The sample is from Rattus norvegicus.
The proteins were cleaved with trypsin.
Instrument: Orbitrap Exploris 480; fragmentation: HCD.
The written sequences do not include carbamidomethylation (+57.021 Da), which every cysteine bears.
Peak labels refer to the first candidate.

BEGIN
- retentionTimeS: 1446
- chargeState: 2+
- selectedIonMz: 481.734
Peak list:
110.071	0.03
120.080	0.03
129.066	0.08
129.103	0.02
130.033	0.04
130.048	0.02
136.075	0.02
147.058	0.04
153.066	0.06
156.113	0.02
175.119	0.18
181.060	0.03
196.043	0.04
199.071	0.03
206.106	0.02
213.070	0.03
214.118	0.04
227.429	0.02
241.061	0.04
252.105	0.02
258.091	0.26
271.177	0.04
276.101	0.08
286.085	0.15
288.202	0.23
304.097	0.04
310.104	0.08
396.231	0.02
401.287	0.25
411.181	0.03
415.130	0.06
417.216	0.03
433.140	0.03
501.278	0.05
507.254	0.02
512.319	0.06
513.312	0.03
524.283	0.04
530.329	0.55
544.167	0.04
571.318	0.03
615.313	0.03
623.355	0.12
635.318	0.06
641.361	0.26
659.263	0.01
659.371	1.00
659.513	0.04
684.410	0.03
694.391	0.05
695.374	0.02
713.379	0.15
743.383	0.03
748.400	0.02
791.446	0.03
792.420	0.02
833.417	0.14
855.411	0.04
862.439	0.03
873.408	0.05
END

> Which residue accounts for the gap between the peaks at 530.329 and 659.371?
For a gap of 129.042, the match is glutamate (E), with residue mass 129.043.

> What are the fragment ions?
175.119 -> y1 +R; 288.202 -> y2 +L; 530.329 -> y4 +LE; 659.371 -> y5 +E; 304.097 -> b2 +(ac)-M(ox)N; 433.140 -> b3 +E; 271.177 -> y2-NH3; 512.319 -> y4-H2O; 641.361 -> y5-H2O; 286.085 -> b2-H2O; 415.130 -> b3-H2O; 276.101 -> a2

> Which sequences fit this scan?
{"(ac)-M(ox)NELELR": "85%", "(ac)-M(ox)NEELLR": "5%"}
The order of two neighbouring residues is in doubt.

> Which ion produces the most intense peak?
Ion y5 is the peak at m/z 659.371: the last 5 residues (ELELR), charge 1+.

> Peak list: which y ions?
y1, y2, y4 and y5.